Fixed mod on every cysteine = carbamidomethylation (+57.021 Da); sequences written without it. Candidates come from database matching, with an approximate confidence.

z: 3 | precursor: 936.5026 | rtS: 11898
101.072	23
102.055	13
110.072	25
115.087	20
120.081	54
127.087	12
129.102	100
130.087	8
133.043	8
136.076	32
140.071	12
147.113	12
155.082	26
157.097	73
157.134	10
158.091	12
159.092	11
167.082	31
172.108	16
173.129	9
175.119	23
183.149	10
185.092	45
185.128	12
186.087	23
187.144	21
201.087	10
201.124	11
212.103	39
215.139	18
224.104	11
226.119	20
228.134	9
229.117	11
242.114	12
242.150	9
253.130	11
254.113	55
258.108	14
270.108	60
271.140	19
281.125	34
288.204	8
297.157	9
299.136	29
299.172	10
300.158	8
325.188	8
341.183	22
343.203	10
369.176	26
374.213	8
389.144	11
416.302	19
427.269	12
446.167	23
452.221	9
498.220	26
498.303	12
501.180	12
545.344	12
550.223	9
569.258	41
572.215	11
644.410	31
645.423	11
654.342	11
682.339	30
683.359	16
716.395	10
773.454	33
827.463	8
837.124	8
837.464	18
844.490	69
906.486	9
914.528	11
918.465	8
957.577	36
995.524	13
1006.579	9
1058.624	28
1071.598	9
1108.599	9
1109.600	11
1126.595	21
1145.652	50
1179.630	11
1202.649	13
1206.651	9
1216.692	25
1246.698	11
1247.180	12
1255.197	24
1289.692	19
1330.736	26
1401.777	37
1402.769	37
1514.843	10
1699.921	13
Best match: GGPSPGDVEAIKNAIANASTLAEVERLK (secure, 99%)
Theoretical neutral mass: 2806.4825 Da | Mass error: +1.2 ppm | Share of listed intensity explained: 49% | Species: Homo sapiens | Neutral mass: 2806.486 Da | Order taken from the database: G1-P3, G6-E9, A10-I11, N13-A14, R26-L27
Matched peaks:
m/z 129.102: y1-H2O
m/z 844.490: y7
m/z 270.108: internal PGD
m/z 1145.652: y10
m/z 569.258: internal PGDVEA
m/z 212.103: b3
m/z 1402.769: y13 isotope
m/z 1401.777: y13
m/z 957.577: y8
m/z 281.125: b4-H2O
m/z 773.454: y6
m/z 644.410: y5
m/z 299.136: b4
m/z 1058.624: y9
m/z 369.176: internal PGDV
m/z 498.220: internal PGDVE
m/z 1330.736: y12
m/z 1216.692: y11
m/z 1255.197: y24 2+
m/z 271.140: a4
m/z 416.302: y3
m/z 1289.692: y25-H2O 2+
m/z 1699.921: y16
m/z 102.055: immonium E
m/z 147.113: y1
m/z 498.303: internal VERL
m/z 545.344: y4
m/z 427.269: internal AIKN
m/z 242.114: internal GPS
m/z 914.528: y17 2+
m/z 224.104: internal GPS-H2O
m/z 299.172: internal NAI
m/z 1514.843: y14
m/z 550.223: b7-H2O
m/z 1006.579: y19 2+
m/z 1206.651: y23 2+
m/z 130.087: y1-NH3
m/z 827.463: y7-NH3
m/z 300.158: internal VEA

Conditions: Species of origin: Homo sapiens. Sample conditions: material: peripheral blood mononuclear cells; treatment: untreated control; extract: nuclear proteins; method: Q Exactive LC-MS/MS. Digestion was done with trypsin. Dissociation method: HCD.